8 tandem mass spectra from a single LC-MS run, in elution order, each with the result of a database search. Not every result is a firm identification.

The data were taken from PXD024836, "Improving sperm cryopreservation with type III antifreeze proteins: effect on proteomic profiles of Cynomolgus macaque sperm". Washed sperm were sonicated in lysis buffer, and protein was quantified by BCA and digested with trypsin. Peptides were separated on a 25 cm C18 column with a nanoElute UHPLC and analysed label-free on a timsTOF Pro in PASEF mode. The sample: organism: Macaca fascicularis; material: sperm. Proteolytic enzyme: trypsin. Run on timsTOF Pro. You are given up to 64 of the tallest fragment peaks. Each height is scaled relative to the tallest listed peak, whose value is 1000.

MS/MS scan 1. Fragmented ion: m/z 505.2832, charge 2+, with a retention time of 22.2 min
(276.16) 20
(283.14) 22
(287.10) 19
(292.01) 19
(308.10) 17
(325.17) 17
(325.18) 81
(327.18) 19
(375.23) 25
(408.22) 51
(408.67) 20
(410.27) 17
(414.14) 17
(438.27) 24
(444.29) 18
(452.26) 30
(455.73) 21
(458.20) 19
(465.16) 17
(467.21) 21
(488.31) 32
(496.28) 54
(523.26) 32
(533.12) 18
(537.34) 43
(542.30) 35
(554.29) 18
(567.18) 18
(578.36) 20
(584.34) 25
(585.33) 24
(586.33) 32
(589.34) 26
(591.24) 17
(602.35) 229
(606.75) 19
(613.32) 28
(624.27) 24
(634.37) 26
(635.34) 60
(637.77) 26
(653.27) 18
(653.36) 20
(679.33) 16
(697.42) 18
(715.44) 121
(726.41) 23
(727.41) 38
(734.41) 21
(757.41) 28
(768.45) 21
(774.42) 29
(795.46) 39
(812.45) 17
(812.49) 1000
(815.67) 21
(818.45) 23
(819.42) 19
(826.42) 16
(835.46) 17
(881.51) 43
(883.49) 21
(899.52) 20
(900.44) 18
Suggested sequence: QS(-18.01)PINIVTR
Estimated probability: 90%
Formula: C44H76N14O13
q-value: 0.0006
Residues the ladder does not order: none
Fragment assignments:
(276.16) 20 (y2)
(283.14) 22 (unassigned)
(287.10) 19 (unassigned)
(292.01) 19 (unassigned)
(308.10) 17 (unassigned)
(325.17) 17 (unassigned)
(325.18) 81 (int. PIN)
(327.18) 19 (unassigned)
(375.23) 25 (y3)
(408.22) 51 (b4)
(408.67) 20 (unassigned)
(410.27) 17 (unassigned)
(414.14) 17 (unassigned)
(438.27) 24 (unassigned)
(444.29) 18 (unassigned)
(452.26) 30 (unassigned)
(455.73) 21 (unassigned)
(458.20) 19 (unassigned)
(465.16) 17 (unassigned)
(467.21) 21 (unassigned)
(488.31) 32 (y4)
(496.28) 54 (parent-H2O++)
(523.26) 32 (unassigned)
(533.12) 18 (unassigned)
(537.34) 43 (unassigned)
(542.30) 35 (unassigned)
(554.29) 18 (unassigned)
(567.18) 18 (unassigned)
(578.36) 20 (unassigned)
(584.34) 25 (y5-H2O)
(585.33) 24 (y5-NH3)
(586.33) 32 (unassigned)
(589.34) 26 (unassigned)
(591.24) 17 (unassigned)
(602.35) 229 (y5)
(606.75) 19 (unassigned)
(613.32) 28 (unassigned)
(624.27) 24 (unassigned)
(634.37) 26 (unassigned)
(635.34) 60 (b6)
(637.77) 26 (unassigned)
(653.27) 18 (unassigned)
(653.36) 20 (unassigned)
(679.33) 16 (unassigned)
(697.42) 18 (y6-H2O)
(715.44) 121 (y6)
(726.41) 23 (unassigned)
(727.41) 38 (unassigned)
(734.41) 21 (b7)
(757.41) 28 (unassigned)
(768.45) 21 (unassigned)
(774.42) 29 (unassigned)
(795.46) 39 (y7-NH3)
(812.45) 17 (unassigned)
(812.49) 1000 (y7)
(815.67) 21 (unassigned)
(818.45) 23 (b8-NH3)
(819.42) 19 (unassigned)
(826.42) 16 (unassigned)
(835.46) 17 (b8)
(881.51) 43 (y8)
(883.49) 21 (unassigned)
(899.52) 20 (unassigned)
(900.44) 18 (unassigned)

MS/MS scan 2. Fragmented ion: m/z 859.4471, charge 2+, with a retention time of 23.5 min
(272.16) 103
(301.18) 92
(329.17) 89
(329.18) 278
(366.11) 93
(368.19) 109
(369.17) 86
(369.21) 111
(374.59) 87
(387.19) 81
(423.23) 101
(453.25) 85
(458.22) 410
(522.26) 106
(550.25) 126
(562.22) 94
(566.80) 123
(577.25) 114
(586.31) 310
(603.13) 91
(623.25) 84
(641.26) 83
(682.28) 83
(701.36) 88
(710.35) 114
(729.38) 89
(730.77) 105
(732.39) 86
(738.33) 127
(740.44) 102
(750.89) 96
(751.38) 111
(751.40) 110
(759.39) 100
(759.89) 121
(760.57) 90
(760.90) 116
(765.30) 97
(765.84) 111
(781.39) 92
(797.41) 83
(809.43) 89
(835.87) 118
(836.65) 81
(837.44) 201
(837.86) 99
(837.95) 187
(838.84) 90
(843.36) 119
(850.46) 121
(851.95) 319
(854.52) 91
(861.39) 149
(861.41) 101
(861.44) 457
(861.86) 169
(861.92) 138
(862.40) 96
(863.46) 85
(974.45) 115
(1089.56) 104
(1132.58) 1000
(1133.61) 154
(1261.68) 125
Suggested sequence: TVQEKPEAVLTSYPR
Estimated probability: 35%
Fragment assignments:
(272.16) 103 (unassigned)
(301.18) 92 (a3)
(329.17) 89 (unassigned)
(329.18) 278 (b3)
(366.11) 93 (unassigned)
(368.19) 109 (unassigned)
(369.17) 86 (unassigned)
(369.21) 111 (unassigned)
(374.59) 87 (unassigned)
(387.19) 81 (unassigned)
(423.23) 101 (unassigned)
(453.25) 85 (unassigned)
(458.22) 410 (b4)
(522.26) 106 (y4)
(550.25) 126 (unassigned)
(562.22) 94 (unassigned)
(566.80) 123 (y10++)
(577.25) 114 (unassigned)
(586.31) 310 (b5)
(603.13) 91 (unassigned)
(623.25) 84 (unassigned)
(641.26) 83 (unassigned)
(682.28) 83 (unassigned)
(701.36) 88 (unassigned)
(710.35) 114 (unassigned)
(729.38) 89 (unassigned)
(730.77) 105 (unassigned)
(732.39) 86 (unassigned)
(738.33) 127 (unassigned)
(740.44) 102 (unassigned)
(750.89) 96 (y13-NH3++)
(751.38) 111 (unassigned)
(751.40) 110 (y13-NH3++ 13C)
(759.39) 100 (y13++)
(759.89) 121 (y13++ 13C)
(760.57) 90 (unassigned)
(760.90) 116 (unassigned)
(765.30) 97 (unassigned)
(765.84) 111 (unassigned)
(781.39) 92 (unassigned)
(797.41) 83 (unassigned)
(809.43) 89 (unassigned)
(835.87) 118 (unassigned)
(836.65) 81 (unassigned)
(837.44) 201 (unassigned)
(837.86) 99 (unassigned)
(837.95) 187 (unassigned)
(838.84) 90 (unassigned)
(843.36) 119 (unassigned)
(850.46) 121 (parent-H2O++)
(851.95) 319 (unassigned)
(854.52) 91 (unassigned)
(861.39) 149 (unassigned)
(861.41) 101 (unassigned)
(861.44) 457 (unassigned)
(861.86) 169 (unassigned)
(861.92) 138 (unassigned)
(862.40) 96 (unassigned)
(863.46) 85 (unassigned)
(974.45) 115 (unassigned)
(1089.56) 104 (unassigned)
(1132.58) 1000 (y10)
(1133.61) 154 (unassigned)
(1261.68) 125 (unassigned)

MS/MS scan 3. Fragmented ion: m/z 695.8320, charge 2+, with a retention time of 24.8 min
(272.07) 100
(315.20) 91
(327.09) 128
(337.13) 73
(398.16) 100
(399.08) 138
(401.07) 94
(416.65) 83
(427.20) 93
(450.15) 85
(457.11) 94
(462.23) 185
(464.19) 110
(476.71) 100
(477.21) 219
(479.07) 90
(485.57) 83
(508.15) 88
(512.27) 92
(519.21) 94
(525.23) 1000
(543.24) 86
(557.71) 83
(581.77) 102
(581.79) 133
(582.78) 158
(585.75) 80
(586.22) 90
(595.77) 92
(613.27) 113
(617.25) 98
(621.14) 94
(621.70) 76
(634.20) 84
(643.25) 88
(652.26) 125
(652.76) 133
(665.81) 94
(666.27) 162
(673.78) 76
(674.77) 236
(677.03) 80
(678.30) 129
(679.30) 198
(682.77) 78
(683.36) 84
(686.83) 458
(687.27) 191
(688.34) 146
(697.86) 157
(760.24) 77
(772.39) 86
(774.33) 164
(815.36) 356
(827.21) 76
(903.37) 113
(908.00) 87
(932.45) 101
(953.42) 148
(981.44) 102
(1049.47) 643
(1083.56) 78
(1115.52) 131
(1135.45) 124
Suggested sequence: EVIPHHSEWEK
Estimated probability: 99%
Formula: C63H91N17O19
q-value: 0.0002
Residues the ladder does not order: E1-V2, S7-E8, E10-K11
Fragment assignments:
(272.07) 100 (unassigned)
(315.20) 91 (unassigned)
(327.09) 128 (unassigned)
(337.13) 73 (unassigned)
(398.16) 100 (unassigned)
(399.08) 138 (unassigned)
(401.07) 94 (unassigned)
(416.65) 83 (unassigned)
(427.20) 93 (unassigned)
(450.15) 85 (unassigned)
(457.11) 94 (unassigned)
(462.23) 185 (y3)
(464.19) 110 (unassigned)
(476.71) 100 (y7++)
(477.21) 219 (unassigned)
(479.07) 90 (unassigned)
(485.57) 83 (unassigned)
(508.15) 88 (unassigned)
(512.27) 92 (unassigned)
(519.21) 94 (unassigned)
(525.23) 1000 (y8++)
(543.24) 86 (unassigned)
(557.71) 83 (unassigned)
(581.77) 102 (unassigned)
(581.79) 133 (y9++)
(582.78) 158 (unassigned)
(585.75) 80 (unassigned)
(586.22) 90 (unassigned)
(595.77) 92 (unassigned)
(613.27) 113 (unassigned)
(617.25) 98 (unassigned)
(621.14) 94 (unassigned)
(621.70) 76 (unassigned)
(634.20) 84 (unassigned)
(643.25) 88 (unassigned)
(652.26) 125 (unassigned)
(652.76) 133 (unassigned)
(665.81) 94 (unassigned)
(666.27) 162 (unassigned)
(673.78) 76 (unassigned)
(674.77) 236 (unassigned)
(677.03) 80 (unassigned)
(678.30) 129 (y5)
(679.30) 198 (unassigned)
(682.77) 78 (unassigned)
(683.36) 84 (unassigned)
(686.83) 458 (parent-H2O++)
(687.27) 191 (unassigned)
(688.34) 146 (unassigned)
(697.86) 157 (unassigned)
(760.24) 77 (unassigned)
(772.39) 86 (unassigned)
(774.33) 164 (int. PHHSEW)
(815.36) 356 (y6)
(827.21) 76 (unassigned)
(903.37) 113 (unassigned)
(908.00) 87 (unassigned)
(932.45) 101 (unassigned)
(953.42) 148 (unassigned)
(981.44) 102 (unassigned)
(1049.47) 643 (y8)
(1083.56) 78 (unassigned)
(1115.52) 131 (b9)
(1135.45) 124 (unassigned)

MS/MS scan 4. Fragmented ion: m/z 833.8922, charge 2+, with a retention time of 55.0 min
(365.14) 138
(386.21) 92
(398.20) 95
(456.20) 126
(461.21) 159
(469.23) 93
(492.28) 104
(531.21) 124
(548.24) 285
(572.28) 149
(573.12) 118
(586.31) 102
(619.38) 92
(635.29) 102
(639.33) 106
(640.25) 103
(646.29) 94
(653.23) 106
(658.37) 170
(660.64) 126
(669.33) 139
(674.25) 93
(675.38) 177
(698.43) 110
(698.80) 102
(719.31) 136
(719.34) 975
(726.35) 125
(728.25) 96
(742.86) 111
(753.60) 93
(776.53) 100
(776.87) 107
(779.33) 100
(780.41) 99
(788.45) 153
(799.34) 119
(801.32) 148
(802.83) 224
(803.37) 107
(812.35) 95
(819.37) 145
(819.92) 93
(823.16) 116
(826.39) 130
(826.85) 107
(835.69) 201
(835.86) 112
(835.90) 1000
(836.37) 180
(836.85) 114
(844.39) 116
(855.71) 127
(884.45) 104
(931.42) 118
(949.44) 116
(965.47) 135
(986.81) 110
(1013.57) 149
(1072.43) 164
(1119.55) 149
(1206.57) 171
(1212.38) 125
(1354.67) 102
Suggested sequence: NAQFSTWIFEGRPN
Estimated probability: 80%
Fragment assignments:
(365.14) 138 (unassigned)
(386.21) 92 (y3)
(398.20) 95 (unassigned)
(456.20) 126 (unassigned)
(461.21) 159 (b4)
(469.23) 93 (unassigned)
(492.28) 104 (unassigned)
(531.21) 124 (b5-NH3)
(548.24) 285 (b5)
(572.28) 149 (y5)
(573.12) 118 (unassigned)
(586.31) 102 (unassigned)
(619.38) 92 (unassigned)
(635.29) 102 (unassigned)
(639.33) 106 (unassigned)
(640.25) 103 (unassigned)
(646.29) 94 (unassigned)
(653.23) 106 (unassigned)
(658.37) 170 (unassigned)
(660.64) 126 (unassigned)
(669.33) 139 (unassigned)
(674.25) 93 (unassigned)
(675.38) 177 (unassigned)
(698.43) 110 (unassigned)
(698.80) 102 (unassigned)
(719.31) 136 (unassigned)
(719.34) 975 (y6)
(726.35) 125 (unassigned)
(728.25) 96 (unassigned)
(742.86) 111 (unassigned)
(753.60) 93 (unassigned)
(776.53) 100 (unassigned)
(776.87) 107 (y13++)
(779.33) 100 (unassigned)
(780.41) 99 (unassigned)
(788.45) 153 (unassigned)
(799.34) 119 (unassigned)
(801.32) 148 (unassigned)
(802.83) 224 (unassigned)
(803.37) 107 (unassigned)
(812.35) 95 (unassigned)
(819.37) 145 (unassigned)
(819.92) 93 (unassigned)
(823.16) 116 (unassigned)
(826.39) 130 (unassigned)
(826.85) 107 (unassigned)
(835.69) 201 (unassigned)
(835.86) 112 (unassigned)
(835.90) 1000 (unassigned)
(836.37) 180 (unassigned)
(836.85) 114 (unassigned)
(844.39) 116 (unassigned)
(855.71) 127 (unassigned)
(884.45) 104 (unassigned)
(931.42) 118 (b8-NH3)
(949.44) 116 (unassigned)
(965.47) 135 (unassigned)
(986.81) 110 (unassigned)
(1013.57) 149 (unassigned)
(1072.43) 164 (unassigned)
(1119.55) 149 (y9)
(1206.57) 171 (b10-H2O)
(1212.38) 125 (unassigned)
(1354.67) 102 (unassigned)

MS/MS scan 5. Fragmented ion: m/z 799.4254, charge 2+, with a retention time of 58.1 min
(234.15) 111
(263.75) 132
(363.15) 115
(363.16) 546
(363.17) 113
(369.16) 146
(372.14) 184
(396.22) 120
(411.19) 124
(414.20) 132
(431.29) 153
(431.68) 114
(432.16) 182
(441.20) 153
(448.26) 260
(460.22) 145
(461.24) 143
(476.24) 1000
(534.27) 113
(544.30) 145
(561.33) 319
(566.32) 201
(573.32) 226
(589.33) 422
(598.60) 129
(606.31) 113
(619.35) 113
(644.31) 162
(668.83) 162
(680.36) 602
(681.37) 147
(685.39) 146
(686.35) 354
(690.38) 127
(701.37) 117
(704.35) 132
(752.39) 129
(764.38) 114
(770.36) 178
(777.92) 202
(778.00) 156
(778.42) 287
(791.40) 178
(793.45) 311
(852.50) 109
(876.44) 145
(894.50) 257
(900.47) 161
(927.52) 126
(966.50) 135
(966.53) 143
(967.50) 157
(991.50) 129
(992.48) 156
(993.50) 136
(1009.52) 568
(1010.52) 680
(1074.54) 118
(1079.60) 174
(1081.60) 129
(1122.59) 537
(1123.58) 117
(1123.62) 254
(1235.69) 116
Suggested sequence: TNFLIDTIAK(+43.01)QYK
Estimated probability: 75%
Close rivals: TNFLIDTIAKQYK(+43.01) (10%)
Fragment assignments, assuming the first:
(234.15) 111 (unassigned)
(263.75) 132 (unassigned)
(363.15) 115 (unassigned)
(363.16) 546 (b3)
(363.17) 113 (unassigned)
(369.16) 146 (unassigned)
(372.14) 184 (unassigned)
(396.22) 120 (unassigned)
(411.19) 124 (unassigned)
(414.20) 132 (unassigned)
(431.29) 153 (unassigned)
(431.68) 114 (unassigned)
(432.16) 182 (unassigned)
(441.20) 153 (unassigned)
(448.26) 260 (unassigned)
(460.22) 145 (unassigned)
(461.24) 143 (unassigned)
(476.24) 1000 (b4)
(534.27) 113 (unassigned)
(544.30) 145 (unassigned)
(561.33) 319 (a5)
(566.32) 201 (unassigned)
(573.32) 226 (unassigned)
(589.33) 422 (b5)
(598.60) 129 (unassigned)
(606.31) 113 (unassigned)
(619.35) 113 (unassigned)
(644.31) 162 (unassigned)
(668.83) 162 (unassigned)
(680.36) 602 (y5)
(681.37) 147 (unassigned)
(685.39) 146 (unassigned)
(686.35) 354 (b6-H2O)
(690.38) 127 (unassigned)
(701.37) 117 (unassigned)
(704.35) 132 (b6)
(752.39) 129 (unassigned)
(764.38) 114 (unassigned)
(770.36) 178 (unassigned)
(777.92) 202 (unassigned)
(778.00) 156 (unassigned)
(778.42) 287 (unassigned)
(791.40) 178 (unassigned)
(793.45) 311 (y6)
(852.50) 109 (unassigned)
(876.44) 145 (unassigned)
(894.50) 257 (y7)
(900.47) 161 (b8-H2O)
(927.52) 126 (unassigned)
(966.50) 135 (unassigned)
(966.53) 143 (unassigned)
(967.50) 157 (unassigned)
(991.50) 129 (y8-H2O)
(992.48) 156 (y8-NH3)
(993.50) 136 (unassigned)
(1009.52) 568 (y8)
(1010.52) 680 (y8 13C)
(1074.54) 118 (unassigned)
(1079.60) 174 (unassigned)
(1081.60) 129 (unassigned)
(1122.59) 537 (y9)
(1123.58) 117 (unassigned)
(1123.62) 254 (unassigned)
(1235.69) 116 (y10)

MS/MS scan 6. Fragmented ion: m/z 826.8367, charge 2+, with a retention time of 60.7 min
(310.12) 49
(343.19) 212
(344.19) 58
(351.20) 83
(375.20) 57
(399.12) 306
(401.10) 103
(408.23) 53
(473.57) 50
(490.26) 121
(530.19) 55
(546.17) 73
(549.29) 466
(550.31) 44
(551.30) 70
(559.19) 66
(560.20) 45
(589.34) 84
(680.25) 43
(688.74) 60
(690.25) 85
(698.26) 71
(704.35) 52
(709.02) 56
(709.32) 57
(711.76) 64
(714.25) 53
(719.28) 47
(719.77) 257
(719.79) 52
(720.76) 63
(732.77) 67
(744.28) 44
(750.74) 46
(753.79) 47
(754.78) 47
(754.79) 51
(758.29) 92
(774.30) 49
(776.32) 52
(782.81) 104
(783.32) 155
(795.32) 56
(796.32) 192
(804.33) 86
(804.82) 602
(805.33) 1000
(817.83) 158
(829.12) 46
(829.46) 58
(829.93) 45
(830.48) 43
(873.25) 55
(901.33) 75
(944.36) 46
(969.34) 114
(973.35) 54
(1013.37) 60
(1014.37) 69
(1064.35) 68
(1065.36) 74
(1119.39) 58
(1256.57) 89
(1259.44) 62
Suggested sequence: DEGEGAAGAGDHQDPNL
Estimated probability: 45%
Fragment assignments:
(310.12) 49 (unassigned)
(343.19) 212 (y3)
(344.19) 58 (unassigned)
(351.20) 83 (unassigned)
(375.20) 57 (unassigned)
(399.12) 306 (unassigned)
(401.10) 103 (unassigned)
(408.23) 53 (unassigned)
(473.57) 50 (unassigned)
(490.26) 121 (unassigned)
(530.19) 55 (unassigned)
(546.17) 73 (unassigned)
(549.29) 466 (unassigned)
(550.31) 44 (unassigned)
(551.30) 70 (unassigned)
(559.19) 66 (b6)
(560.20) 45 (unassigned)
(589.34) 84 (unassigned)
(680.25) 43 (unassigned)
(688.74) 60 (unassigned)
(690.25) 85 (unassigned)
(698.26) 71 (unassigned)
(704.35) 52 (unassigned)
(709.02) 56 (unassigned)
(709.32) 57 (unassigned)
(711.76) 64 (unassigned)
(714.25) 53 (unassigned)
(719.28) 47 (unassigned)
(719.77) 257 (unassigned)
(719.79) 52 (unassigned)
(720.76) 63 (unassigned)
(732.77) 67 (unassigned)
(744.28) 44 (unassigned)
(750.74) 46 (unassigned)
(753.79) 47 (unassigned)
(754.78) 47 (unassigned)
(754.79) 51 (unassigned)
(758.29) 92 (b9)
(774.30) 49 (unassigned)
(776.32) 52 (unassigned)
(782.81) 104 (unassigned)
(783.32) 155 (unassigned)
(795.32) 56 (unassigned)
(796.32) 192 (unassigned)
(804.33) 86 (unassigned)
(804.82) 602 (unassigned)
(805.33) 1000 (unassigned)
(817.83) 158 (parent-H2O++)
(829.12) 46 (unassigned)
(829.46) 58 (unassigned)
(829.93) 45 (unassigned)
(830.48) 43 (unassigned)
(873.25) 55 (unassigned)
(901.33) 75 (unassigned)
(944.36) 46 (unassigned)
(969.34) 114 (unassigned)
(973.35) 54 (unassigned)
(1013.37) 60 (unassigned)
(1014.37) 69 (unassigned)
(1064.35) 68 (unassigned)
(1065.36) 74 (unassigned)
(1119.39) 58 (unassigned)
(1256.57) 89 (unassigned)
(1259.44) 62 (unassigned)

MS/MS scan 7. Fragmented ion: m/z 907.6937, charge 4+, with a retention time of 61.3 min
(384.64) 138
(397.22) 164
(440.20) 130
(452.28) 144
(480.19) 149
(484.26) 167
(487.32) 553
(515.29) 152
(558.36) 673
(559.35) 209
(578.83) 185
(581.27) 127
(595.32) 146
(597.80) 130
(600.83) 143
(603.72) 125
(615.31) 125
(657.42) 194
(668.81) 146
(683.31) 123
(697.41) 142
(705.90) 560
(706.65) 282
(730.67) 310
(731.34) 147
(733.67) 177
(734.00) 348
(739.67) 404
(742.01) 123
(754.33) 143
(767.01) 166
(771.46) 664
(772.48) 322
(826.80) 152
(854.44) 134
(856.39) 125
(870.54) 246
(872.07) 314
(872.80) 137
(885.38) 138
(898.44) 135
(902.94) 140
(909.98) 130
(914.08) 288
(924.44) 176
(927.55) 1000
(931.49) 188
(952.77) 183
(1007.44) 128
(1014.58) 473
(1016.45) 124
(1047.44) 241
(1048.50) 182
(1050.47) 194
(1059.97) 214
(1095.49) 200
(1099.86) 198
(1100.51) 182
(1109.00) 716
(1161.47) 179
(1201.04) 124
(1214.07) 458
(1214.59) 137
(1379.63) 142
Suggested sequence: LGVHPTSC(+47.98)HGWIIGEHGDSSVPLWSGVNVAGVALK
Estimated probability: 25%
Close rivals: LGVHSTSC(+57.02)HGWIIGEHGDSSVPLWSGVNVAGVALK picked at isotope +1 (5%)
Fragment assignments, assuming the first:
(384.64) 138 (unassigned)
(397.22) 164 (unassigned)
(440.20) 130 (unassigned)
(452.28) 144 (unassigned)
(480.19) 149 (unassigned)
(484.26) 167 (int. PLWS)
(487.32) 553 (y5)
(515.29) 152 (unassigned)
(558.36) 673 (y6)
(559.35) 209 (unassigned)
(578.83) 185 (unassigned)
(581.27) 127 (unassigned)
(595.32) 146 (unassigned)
(597.80) 130 (unassigned)
(600.83) 143 (y12++)
(603.72) 125 (unassigned)
(615.31) 125 (unassigned)
(657.42) 194 (y7)
(668.81) 146 (b12++)
(683.31) 123 (unassigned)
(697.41) 142 (y14-NH3++)
(705.90) 560 (y14++)
(706.65) 282 (unassigned)
(730.67) 310 (unassigned)
(731.34) 147 (unassigned)
(733.67) 177 (unassigned)
(734.00) 348 (unassigned)
(739.67) 404 (unassigned)
(742.01) 123 (unassigned)
(754.33) 143 (unassigned)
(767.01) 166 (unassigned)
(771.46) 664 (y8)
(772.48) 322 (unassigned)
(826.80) 152 (unassigned)
(854.44) 134 (unassigned)
(856.39) 125 (unassigned)
(870.54) 246 (y9)
(872.07) 314 (b24+++)
(872.80) 137 (unassigned)
(885.38) 138 (unassigned)
(898.44) 135 (unassigned)
(902.94) 140 (unassigned)
(909.98) 130 (unassigned)
(914.08) 288 (unassigned)
(924.44) 176 (unassigned)
(927.55) 1000 (y10)
(931.49) 188 (unassigned)
(952.77) 183 (unassigned)
(1007.44) 128 (b19-H2O++)
(1014.58) 473 (y11)
(1016.45) 124 (b19++)
(1047.44) 241 (unassigned)
(1048.50) 182 (unassigned)
(1050.47) 194 (unassigned)
(1059.97) 214 (b20++)
(1095.49) 200 (unassigned)
(1099.86) 198 (b32+++)
(1100.51) 182 (b21-H2O++)
(1109.00) 716 (unassigned)
(1161.47) 179 (unassigned)
(1201.04) 124 (unassigned)
(1214.07) 458 (unassigned)
(1214.59) 137 (b23++)
(1379.63) 142 (b26++)

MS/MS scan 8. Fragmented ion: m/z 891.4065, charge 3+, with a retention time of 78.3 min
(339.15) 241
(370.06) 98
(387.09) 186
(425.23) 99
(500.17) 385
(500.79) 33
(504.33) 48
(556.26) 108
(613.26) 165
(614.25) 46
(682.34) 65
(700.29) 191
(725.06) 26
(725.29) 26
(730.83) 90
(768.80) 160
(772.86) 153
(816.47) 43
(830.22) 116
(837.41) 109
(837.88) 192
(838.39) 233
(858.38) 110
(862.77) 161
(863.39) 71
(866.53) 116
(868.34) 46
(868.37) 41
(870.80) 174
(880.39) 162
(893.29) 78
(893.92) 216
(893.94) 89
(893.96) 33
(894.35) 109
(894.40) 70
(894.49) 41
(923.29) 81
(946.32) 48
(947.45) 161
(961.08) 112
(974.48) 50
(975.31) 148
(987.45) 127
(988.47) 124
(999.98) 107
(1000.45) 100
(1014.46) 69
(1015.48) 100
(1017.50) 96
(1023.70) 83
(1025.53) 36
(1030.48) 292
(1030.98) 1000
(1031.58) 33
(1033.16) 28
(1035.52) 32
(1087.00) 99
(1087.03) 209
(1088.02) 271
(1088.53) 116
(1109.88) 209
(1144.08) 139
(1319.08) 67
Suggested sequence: C(+57.02)N(-17.03)ELLSWLEANQLAEKDEFDHK
Estimated probability: 40%
Fragment assignments:
(339.15) 241 (unassigned)
(370.06) 98 (b3-NH3)
(387.09) 186 (b3)
(425.23) 99 (unassigned)
(500.17) 385 (b4)
(500.79) 33 (unassigned)
(504.33) 48 (unassigned)
(556.26) 108 (unassigned)
(613.26) 165 (b5)
(614.25) 46 (unassigned)
(682.34) 65 (unassigned)
(700.29) 191 (b6)
(725.06) 26 (unassigned)
(725.29) 26 (unassigned)
(730.83) 90 (unassigned)
(768.80) 160 (unassigned)
(772.86) 153 (y13++)
(816.47) 43 (unassigned)
(830.22) 116 (unassigned)
(837.41) 109 (y14++)
(837.88) 192 (unassigned)
(838.39) 233 (unassigned)
(858.38) 110 (unassigned)
(862.77) 161 (unassigned)
(863.39) 71 (unassigned)
(866.53) 116 (unassigned)
(868.34) 46 (unassigned)
(868.37) 41 (b7-H2O)
(870.80) 174 (unassigned)
(880.39) 162 (unassigned)
(893.29) 78 (unassigned)
(893.92) 216 (unassigned)
(893.94) 89 (y15++)
(893.96) 33 (unassigned)
(894.35) 109 (unassigned)
(894.40) 70 (unassigned)
(894.49) 41 (unassigned)
(923.29) 81 (unassigned)
(946.32) 48 (unassigned)
(947.45) 161 (unassigned)
(961.08) 112 (unassigned)
(974.48) 50 (unassigned)
(975.31) 148 (unassigned)
(987.45) 127 (unassigned)
(988.47) 124 (unassigned)
(999.98) 107 (unassigned)
(1000.45) 100 (unassigned)
(1014.46) 69 (unassigned)
(1015.48) 100 (unassigned)
(1017.50) 96 (unassigned)
(1023.70) 83 (unassigned)
(1025.53) 36 (unassigned)
(1030.48) 292 (y17++)
(1030.98) 1000 (unassigned)
(1031.58) 33 (unassigned)
(1033.16) 28 (unassigned)
(1035.52) 32 (unassigned)
(1087.00) 99 (unassigned)
(1087.03) 209 (y18++)
(1088.02) 271 (unassigned)
(1088.53) 116 (unassigned)
(1109.88) 209 (unassigned)
(1144.08) 139 (unassigned)
(1319.08) 67 (unassigned)